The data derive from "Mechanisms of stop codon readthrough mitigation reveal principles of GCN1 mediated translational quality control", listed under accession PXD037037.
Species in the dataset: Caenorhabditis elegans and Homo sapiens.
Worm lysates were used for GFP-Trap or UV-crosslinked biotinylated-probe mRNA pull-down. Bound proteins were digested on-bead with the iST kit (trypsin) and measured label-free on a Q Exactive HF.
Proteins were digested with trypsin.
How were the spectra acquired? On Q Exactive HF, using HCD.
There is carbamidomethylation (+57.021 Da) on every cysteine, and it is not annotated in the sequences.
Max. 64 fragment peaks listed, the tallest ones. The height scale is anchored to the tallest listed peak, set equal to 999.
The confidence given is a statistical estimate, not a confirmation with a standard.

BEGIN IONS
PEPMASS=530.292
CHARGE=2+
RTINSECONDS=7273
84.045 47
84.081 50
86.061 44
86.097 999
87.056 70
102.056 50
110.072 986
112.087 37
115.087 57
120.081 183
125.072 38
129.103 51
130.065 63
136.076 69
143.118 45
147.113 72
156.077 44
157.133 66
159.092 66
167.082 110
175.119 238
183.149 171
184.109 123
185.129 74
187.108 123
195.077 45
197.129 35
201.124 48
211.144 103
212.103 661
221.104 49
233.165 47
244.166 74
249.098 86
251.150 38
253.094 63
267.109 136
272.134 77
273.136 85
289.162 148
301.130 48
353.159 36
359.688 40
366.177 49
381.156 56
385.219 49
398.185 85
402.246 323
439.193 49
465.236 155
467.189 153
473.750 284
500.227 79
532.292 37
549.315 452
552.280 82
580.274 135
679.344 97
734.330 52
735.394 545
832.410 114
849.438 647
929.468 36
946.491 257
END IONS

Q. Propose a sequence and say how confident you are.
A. IPNWFLNR (0.99)

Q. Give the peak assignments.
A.
* 175.119 = y1+
* 289.162 = y2+
* 402.246 = y3+
* 549.315 = y4+
* 735.394 = y5+
* 849.438 = y6+
* 946.491 = y7+
* 473.750 = y7++
* 211.144 = b2+
* 272.134 = y2-NH3+
* 385.219 = y3-NH3+
* 532.292 = y4-NH3+
* 359.688 = y5-NH3++
* 832.410 = y6-NH3+
* 929.468 = y7-NH3+
* 465.236 = y7-NH3++
* 183.149 = a2+
* 184.109 = int PN-CO
* 212.103 = int PN
* 273.136 = int NW-CO
* 301.130 = int NW
* 398.185 = int PNW
* 86.097 = imm L/I
* 87.056 = imm N
* 112.087 = imm R-NH3
* 120.081 = imm F
* 159.092 = imm W

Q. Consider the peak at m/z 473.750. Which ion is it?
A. m/z 473.750 is y7++: the last 7 residues (PNWFLNR), charge 2+.

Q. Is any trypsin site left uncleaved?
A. Count: 0.

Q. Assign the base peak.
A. The annotation at m/z 86.097 is imm L/I, which stands for the immonium ion of leucine or isoleucine.

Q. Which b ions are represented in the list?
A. b2.